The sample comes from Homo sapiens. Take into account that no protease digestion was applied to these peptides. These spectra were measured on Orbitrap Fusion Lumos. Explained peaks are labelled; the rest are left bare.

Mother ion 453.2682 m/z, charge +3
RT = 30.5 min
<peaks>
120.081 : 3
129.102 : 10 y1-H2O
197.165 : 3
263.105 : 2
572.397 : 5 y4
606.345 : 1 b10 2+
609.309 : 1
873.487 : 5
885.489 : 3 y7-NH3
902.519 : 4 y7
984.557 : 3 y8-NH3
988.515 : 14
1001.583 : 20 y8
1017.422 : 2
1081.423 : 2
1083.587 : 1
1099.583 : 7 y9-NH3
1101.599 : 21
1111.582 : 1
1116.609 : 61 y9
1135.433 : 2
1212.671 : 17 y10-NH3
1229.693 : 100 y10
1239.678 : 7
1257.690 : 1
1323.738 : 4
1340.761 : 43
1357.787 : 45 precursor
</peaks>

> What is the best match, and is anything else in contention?
KLDVSNELRRK
Probability: 0.99
Alternatives: none close